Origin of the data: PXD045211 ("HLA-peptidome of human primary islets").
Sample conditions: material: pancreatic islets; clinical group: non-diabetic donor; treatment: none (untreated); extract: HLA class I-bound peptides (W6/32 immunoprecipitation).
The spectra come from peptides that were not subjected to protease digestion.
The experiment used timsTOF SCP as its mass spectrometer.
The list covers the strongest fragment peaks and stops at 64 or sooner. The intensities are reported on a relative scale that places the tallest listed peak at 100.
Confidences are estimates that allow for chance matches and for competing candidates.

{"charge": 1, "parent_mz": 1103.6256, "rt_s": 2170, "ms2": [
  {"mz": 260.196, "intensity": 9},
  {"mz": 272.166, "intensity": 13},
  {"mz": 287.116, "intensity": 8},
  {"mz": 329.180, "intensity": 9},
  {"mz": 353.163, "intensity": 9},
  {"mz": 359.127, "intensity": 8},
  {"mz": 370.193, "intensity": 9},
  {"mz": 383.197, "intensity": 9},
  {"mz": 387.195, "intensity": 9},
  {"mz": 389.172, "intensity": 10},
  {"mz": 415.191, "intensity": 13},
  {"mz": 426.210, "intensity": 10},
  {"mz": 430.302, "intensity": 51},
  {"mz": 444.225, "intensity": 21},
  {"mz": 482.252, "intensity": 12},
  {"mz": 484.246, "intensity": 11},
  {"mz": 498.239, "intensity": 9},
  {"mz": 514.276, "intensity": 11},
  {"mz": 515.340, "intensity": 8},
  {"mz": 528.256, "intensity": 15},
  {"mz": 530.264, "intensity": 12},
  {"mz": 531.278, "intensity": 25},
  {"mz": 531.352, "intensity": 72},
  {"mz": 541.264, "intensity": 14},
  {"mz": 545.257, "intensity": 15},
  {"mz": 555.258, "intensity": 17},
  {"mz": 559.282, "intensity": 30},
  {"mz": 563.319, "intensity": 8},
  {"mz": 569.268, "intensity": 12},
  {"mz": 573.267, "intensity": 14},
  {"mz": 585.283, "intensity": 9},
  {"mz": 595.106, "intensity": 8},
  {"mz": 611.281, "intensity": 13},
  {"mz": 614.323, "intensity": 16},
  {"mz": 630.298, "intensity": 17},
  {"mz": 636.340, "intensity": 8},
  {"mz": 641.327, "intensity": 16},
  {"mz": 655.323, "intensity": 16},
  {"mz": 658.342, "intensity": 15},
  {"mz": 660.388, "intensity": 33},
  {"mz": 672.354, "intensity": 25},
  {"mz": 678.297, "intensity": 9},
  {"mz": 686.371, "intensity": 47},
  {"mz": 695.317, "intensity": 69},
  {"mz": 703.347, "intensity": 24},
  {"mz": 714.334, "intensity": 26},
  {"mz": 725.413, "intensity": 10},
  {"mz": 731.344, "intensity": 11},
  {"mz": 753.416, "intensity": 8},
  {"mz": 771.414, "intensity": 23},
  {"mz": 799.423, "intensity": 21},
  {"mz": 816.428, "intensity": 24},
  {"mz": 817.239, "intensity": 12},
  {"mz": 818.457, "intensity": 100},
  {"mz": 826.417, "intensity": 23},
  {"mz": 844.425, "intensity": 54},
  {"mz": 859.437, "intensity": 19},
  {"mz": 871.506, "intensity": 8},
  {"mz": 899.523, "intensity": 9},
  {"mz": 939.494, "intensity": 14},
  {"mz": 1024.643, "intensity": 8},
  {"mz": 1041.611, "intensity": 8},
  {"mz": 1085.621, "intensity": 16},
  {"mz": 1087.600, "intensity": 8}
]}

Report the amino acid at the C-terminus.
The residue is lysine (K).

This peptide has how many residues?
It has 10 residues.

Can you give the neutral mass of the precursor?
It comes to 1102.618 Da, via (m/z − 1.00728) × 1.

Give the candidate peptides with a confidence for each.
WVGTETGILK, almost certain

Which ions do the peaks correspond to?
{"y2": 260.196, "internal GTET": 389.172, "y4": 430.302, "b4": 444.225, "y5": 531.352, "b5-H2O": 555.258, "b5": 573.267, "y6": 660.388, "a7": 703.347, "b7": 731.344, "a8": 816.428, "y8": 818.457, "b8-H2O": 826.417, "b8": 844.425, "y9-H2O": 899.523, "b9-H2O": 939.494, "precursor-H2O": 1085.621}

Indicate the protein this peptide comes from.
WD repeat-containing protein 74 (WDR74, Q6RFH5), residues 12 to 21.